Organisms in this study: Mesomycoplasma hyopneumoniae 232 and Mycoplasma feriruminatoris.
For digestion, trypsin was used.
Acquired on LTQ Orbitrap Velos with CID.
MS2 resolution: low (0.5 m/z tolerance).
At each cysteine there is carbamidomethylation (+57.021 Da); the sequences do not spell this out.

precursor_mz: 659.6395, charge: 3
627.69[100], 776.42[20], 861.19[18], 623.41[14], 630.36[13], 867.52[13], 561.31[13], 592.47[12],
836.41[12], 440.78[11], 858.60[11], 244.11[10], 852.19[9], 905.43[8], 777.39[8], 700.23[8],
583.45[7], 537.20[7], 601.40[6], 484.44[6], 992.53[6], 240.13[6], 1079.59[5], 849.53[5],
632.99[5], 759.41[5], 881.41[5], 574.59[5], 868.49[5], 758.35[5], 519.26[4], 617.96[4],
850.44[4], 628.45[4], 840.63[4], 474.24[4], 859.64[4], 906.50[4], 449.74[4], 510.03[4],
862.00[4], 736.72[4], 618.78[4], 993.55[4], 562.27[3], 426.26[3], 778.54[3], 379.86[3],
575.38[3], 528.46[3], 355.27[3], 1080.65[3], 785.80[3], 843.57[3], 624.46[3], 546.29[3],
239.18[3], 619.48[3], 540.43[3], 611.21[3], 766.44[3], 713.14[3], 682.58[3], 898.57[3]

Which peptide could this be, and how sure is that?
QKPAEQTDSSEQSSTEPK
Confidence: 99%
Could also be: none close

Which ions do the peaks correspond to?
776.42: y7, 861.19: y16 2+, 630.36: y6-H2O, 867.52: b16 2+, 561.31: y5, 592.47: b11-H2O 2+, 440.78: b8-H2O 2+, 858.60: b16-H2O 2+, 244.11: y2, 905.43: y8, 777.39: y7 13C, 601.40: b11 2+, 992.53: y9, 240.13: b2-NH3, 1079.59: y10, 759.41: y7-NH3, 881.41: b8-NH3, 758.35: y7-H2O, 474.24: y4, 906.50: y8 13C, 993.55: y9 13C, 562.27: y5 13C, 355.27: y3-H2O, 1080.65: y10 13C, 239.18: b2-H2O, 540.43: y10 2+, 766.44: b7-NH3, 898.57: b8

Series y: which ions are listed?
y2, y4, y5, y7, y8, y9, y10 and y16.

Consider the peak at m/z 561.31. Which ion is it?
m/z 561.31, ion y5, the last 5 residues (STEPK), charge 1+.